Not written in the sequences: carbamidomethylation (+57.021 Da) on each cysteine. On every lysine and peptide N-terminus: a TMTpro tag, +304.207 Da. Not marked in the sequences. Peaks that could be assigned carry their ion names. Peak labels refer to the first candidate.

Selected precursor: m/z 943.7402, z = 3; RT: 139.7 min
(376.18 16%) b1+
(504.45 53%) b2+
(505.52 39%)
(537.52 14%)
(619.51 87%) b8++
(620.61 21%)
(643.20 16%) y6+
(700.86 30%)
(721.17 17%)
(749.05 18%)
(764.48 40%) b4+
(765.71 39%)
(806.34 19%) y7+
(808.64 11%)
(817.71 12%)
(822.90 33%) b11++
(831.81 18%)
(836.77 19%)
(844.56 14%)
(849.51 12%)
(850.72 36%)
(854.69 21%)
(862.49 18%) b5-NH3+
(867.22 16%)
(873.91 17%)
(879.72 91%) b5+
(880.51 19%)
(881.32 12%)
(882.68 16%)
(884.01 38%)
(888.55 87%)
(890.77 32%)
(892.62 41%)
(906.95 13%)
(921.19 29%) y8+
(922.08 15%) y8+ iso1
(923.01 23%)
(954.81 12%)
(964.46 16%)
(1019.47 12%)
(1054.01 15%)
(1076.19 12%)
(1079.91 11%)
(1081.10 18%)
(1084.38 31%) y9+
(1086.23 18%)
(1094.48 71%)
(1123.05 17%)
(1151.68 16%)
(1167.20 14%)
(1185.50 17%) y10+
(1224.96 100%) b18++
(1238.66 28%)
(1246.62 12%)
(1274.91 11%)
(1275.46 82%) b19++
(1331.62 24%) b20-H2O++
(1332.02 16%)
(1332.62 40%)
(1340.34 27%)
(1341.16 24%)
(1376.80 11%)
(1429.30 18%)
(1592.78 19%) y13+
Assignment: AQPYDPNFYDETYDYGGFTMM (99%)
Modifications: only the fixed ones; Calculated monoisotopic mass: 2828.1947 Da; Backbone bonds with an ion: 12 of 20; Protein match: Heterogeneous nuclear ribonucleoprotein K (Hnrnpk, P61979); Protein's organism: Mus musculus; Observed mass: 2828.199 Da; Termini: one end was not made by the enzyme; Residues whose order the peaks leave open: P3-Y4, P6-F8, Y9-E11, G16-F18

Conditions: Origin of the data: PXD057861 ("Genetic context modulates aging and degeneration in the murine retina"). The origin of the sample is Mus musculus. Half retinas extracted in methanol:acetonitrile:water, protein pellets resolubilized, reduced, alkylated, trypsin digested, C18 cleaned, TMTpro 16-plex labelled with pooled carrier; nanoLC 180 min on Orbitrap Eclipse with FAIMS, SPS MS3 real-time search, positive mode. Enzymatic digestion was performed using trypsin. Fragmentation was carried out by CID, with Orbitrap Eclipse as the instrument. Low-resolution MS/MS; allow 0.5 m/z on fragment masses.